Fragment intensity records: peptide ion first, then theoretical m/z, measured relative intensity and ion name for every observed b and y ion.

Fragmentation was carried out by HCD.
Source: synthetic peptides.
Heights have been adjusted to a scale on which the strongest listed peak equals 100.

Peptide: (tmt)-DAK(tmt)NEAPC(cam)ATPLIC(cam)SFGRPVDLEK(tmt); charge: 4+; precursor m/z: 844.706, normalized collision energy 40
345.197 26% = b1
376.276 34% = y1
387.250 7% = b3++
416.234 9% = b2
444.271 21% = b4++
465.279 1% = y6++
505.318 10% = y2
508.792 100% = b5++
543.329 2% = y7++
544.311 60% = b6++
571.840 3% = y8++
592.837 8% = b7++
618.402 34% = y3
645.374 4% = y9++
672.853 28% = b8++
688.890 5% = y10++
708.371 14% = b9++
733.429 10% = y4
758.895 17% = b10++
768.906 7% = y11++
773.492 4% = b3
787.415 2% = y19+++
807.422 2% = b11++
816.424 2% = b18+++
825.448 6% = y12++
863.964 4% = b12++
881.990 2% = y13++
887.535 6% = b4
929.551 20% = y6
930.516 33% = y14++
981.040 4% = y15++
1011.208 1% = y23+++
1016.578 17% = b5
1087.615 10% = b6
1096.574 2% = y17++
1142.673 1% = y8
1145.100 8% = y18++
1146.082 4% = b17++
1180.619 2% = y19++
1344.698 2% = b8
1376.774 1% = y10
1379.706 2% = b21++
1415.735 1% = b9
1516.783 1% = b10
1536.804 2% = y11
1649.888 1% = y12
1860.025 2% = y14

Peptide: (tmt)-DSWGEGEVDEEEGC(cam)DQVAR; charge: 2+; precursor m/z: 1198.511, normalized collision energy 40
175.119 62% = y1
246.156 15% = y2
345.197 99% = b1
432.229 66% = b2
473.283 100% = y4
588.310 10% = y5
618.308 21% = b3
675.330 19% = b4
748.341 3% = y6
804.373 24% = b5
805.362 29% = y7
861.394 12% = b6
934.405 11% = y8
990.437 22% = b7
1063.447 7% = y9
1089.505 7% = b8
1192.490 21% = y10
1204.532 14% = b9
1307.517 6% = y11
1333.575 5% = b10
1406.585 5% = y12
1462.617 3% = b11
1591.660 1% = b12
1592.649 5% = y14
1778.713 2% = y16

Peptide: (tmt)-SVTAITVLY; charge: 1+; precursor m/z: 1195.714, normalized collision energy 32
295.165 1% = y2
317.202 11% = b1
416.271 20% = b2
517.318 34% = b3
588.355 97% = b4
701.440 95% = b5
802.487 100% = b6
901.556 55% = b7
1014.640 44% = b8

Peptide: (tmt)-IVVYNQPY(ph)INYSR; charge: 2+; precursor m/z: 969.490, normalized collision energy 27
175.119 27% = y1
262.151 15% = y2
343.254 97% = b1
425.214 12% = y3
442.323 95% = b2
539.257 15% = y4
541.391 100% = b3
652.341 4% = y5
704.454 48% = b4
818.497 40% = b5
946.556 94% = b6
992.424 95% = y7
1120.482 4% = y8
1234.525 28% = y9
1286.638 5% = b8
1397.589 47% = y10
1399.722 6% = b9
1496.657 39% = y11
1513.765 4% = b10
1595.725 31% = y12
1676.829 5% = b11

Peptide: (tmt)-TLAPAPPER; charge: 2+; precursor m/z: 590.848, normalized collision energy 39
175.119 100% = y1
249.637 1% = y4++
304.162 2% = y2
331.218 58% = b1
333.682 1% = y6++
401.214 6% = y3
444.302 59% = b2
498.267 34% = y4
515.339 87% = b3
612.392 10% = b4
666.357 56% = y6
683.429 67% = b5
737.394 21% = y7
850.478 19% = y8
1006.577 8% = b8

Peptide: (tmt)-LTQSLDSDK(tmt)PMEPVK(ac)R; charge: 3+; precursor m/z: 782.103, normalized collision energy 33
175.119 25% = y1
343.254 22% = b1
345.224 2% = y2
444.302 8% = b2
541.346 31% = y4
572.361 7% = b3
628.373 100% = y8++
659.393 8% = b4
670.388 4% = y5
723.914 28% = b9++
729.403 51% = y10++
772.477 9% = b5
786.916 4% = y11++
837.960 5% = b11++
843.458 4% = y12++
886.974 4% = y13++
887.504 31% = b6
898.482 20% = y7
902.482 24% = b12++
951.004 5% = y14++
1000.542 8% = b14++
1001.527 14% = y15++
1089.562 31% = b8

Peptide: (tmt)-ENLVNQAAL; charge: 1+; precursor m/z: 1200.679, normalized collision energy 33
359.213 23% = b1
473.256 53% = b2
586.340 100% = b3
685.408 95% = b4
799.451 56% = b5
927.510 63% = b6
998.547 53% = b7
1069.584 27% = b8

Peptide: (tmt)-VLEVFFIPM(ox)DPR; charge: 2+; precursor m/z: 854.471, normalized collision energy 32
175.119 4% = y1
272.172 100% = y2
329.239 7% = b1
442.323 4% = b2
571.365 8% = b3
631.287 2% = y5
670.434 8% = b4
817.502 8% = b5
964.570 13% = b6
1077.655 16% = b7
1379.703 1% = y11
1436.770 4% = b10

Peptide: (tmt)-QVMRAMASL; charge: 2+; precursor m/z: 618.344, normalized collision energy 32
132.102 18% = y1
219.134 68% = y2
290.171 9% = y3
358.229 55% = b1
372.723 48% = b4++
408.242 20% = b5++
421.212 4% = y4
457.297 31% = b2
473.762 37% = b6++
509.280 51% = b7++
552.796 100% = b8++
588.338 24% = b3
744.439 6% = b4
779.390 18% = y7
878.459 58% = y8
946.516 6% = b6
1017.554 7% = b7

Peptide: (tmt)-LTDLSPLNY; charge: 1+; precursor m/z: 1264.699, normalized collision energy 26
296.124 1% = y2
343.254 5% = b1
444.302 5% = b2
506.261 8% = y4
559.329 36% = b3
593.293 3% = y5
672.413 31% = b4
759.445 100% = b5
856.498 2% = b6
922.452 2% = y8
969.582 20% = b7
1083.625 31% = b8

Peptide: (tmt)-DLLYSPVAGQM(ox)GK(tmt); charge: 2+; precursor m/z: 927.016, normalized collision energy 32
345.197 50% = b1
376.276 27% = y1
433.297 22% = y2
458.281 65% = b2
516.789 5% = y8++
571.365 100% = b3
580.333 8% = y3
708.391 2% = y4
734.429 77% = b4
765.413 15% = y5
821.461 77% = b5
836.450 15% = y6
935.518 2% = y7
1017.582 18% = b7
1032.571 35% = y8
1088.619 15% = b8
1119.603 22% = y9
1145.640 5% = b9
1273.699 8% = b10
1282.666 15% = y10
1395.750 5% = y11
1508.834 2% = y12